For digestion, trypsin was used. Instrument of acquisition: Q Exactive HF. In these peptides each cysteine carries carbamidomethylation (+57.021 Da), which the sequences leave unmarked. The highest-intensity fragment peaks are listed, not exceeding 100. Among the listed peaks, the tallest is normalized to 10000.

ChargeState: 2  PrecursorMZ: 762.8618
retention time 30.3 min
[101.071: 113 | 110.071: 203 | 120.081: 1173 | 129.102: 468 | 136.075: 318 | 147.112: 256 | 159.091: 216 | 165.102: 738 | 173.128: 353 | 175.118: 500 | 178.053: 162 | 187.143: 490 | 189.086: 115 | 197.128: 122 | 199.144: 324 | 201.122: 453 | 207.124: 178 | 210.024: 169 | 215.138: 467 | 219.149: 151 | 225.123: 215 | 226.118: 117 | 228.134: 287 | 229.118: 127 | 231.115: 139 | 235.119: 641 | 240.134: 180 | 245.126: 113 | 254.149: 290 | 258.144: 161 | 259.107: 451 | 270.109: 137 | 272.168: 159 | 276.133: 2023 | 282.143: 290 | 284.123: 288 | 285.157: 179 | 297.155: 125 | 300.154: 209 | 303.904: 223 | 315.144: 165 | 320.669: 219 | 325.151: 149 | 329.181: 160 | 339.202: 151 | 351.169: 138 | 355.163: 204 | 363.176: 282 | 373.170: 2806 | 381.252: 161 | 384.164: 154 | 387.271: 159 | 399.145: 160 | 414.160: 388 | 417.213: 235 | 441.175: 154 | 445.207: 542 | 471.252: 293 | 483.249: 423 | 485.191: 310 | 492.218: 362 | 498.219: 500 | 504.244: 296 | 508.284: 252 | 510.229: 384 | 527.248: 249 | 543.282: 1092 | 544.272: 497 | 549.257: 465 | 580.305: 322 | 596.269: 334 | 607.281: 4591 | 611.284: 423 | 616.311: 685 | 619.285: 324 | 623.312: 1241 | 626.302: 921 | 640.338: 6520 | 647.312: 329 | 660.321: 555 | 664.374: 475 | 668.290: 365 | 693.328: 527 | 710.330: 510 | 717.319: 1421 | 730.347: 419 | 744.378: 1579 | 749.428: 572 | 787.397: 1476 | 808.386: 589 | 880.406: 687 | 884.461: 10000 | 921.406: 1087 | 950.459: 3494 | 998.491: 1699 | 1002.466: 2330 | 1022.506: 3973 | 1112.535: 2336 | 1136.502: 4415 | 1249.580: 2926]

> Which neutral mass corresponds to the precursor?
1523.709 Da, from (m/z − 1.00728) × 2.

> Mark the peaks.
- y4, 373.17
- y5 +H, 510.23
- y6 +P, 607.28
- y8 +WQ, 921.41
- y10 +NT, 1136.50
- y11 +I, 1249.58
- b2 +FQ, 276.13
- y4-H2O, 355.16
- y5-H2O, 492.22
- y7-H2O, 717.32
- b2-NH3, 259.11
- b10-H2O²⁺, 616.31
- int(PGE), 284.12
- int(INT), 329.18
- int(QPH), 363.18
- int(WQPH), 549.26
- imm(Q), 101.07
- imm(H), 110.07
- imm(F), 120.08
- imm(W), 159.09

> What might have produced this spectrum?
FQINTWQPHPGEA - good